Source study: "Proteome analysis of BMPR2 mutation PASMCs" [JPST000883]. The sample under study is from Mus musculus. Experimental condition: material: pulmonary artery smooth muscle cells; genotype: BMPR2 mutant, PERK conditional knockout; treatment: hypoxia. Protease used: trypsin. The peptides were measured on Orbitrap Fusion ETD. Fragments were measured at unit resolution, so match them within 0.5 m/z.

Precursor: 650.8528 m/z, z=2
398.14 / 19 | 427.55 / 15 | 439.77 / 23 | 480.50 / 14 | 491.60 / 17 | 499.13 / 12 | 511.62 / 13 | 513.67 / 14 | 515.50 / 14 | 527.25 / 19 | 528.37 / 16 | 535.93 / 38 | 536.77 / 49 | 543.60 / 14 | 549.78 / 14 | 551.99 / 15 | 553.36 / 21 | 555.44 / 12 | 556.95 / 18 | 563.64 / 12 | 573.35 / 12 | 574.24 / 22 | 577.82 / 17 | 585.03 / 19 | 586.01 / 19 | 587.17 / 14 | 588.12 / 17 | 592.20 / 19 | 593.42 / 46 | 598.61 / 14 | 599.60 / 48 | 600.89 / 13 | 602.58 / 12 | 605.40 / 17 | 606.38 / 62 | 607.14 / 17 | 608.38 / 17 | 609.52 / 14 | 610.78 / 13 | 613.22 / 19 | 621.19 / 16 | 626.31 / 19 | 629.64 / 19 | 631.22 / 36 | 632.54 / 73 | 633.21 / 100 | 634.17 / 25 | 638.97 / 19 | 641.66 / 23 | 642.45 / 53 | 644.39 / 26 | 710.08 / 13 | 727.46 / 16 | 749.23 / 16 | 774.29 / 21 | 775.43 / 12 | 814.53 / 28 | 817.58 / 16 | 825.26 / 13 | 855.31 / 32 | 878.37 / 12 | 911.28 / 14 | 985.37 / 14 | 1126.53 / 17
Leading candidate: LRKEAEQEAAR
Confidence: confident
Alternatives: n/a
Modifications: none
Calculated monoisotopic mass: 1299.6895 Da
Taxon: Mus musculus
Neutral mass: 1299.691 Da
Labelled peaks:
b_3 398.14
b_4 527.25
y_5 574.24
y_7 774.29
y_7 isotope 775.43
b_7 855.31
b_10 1126.53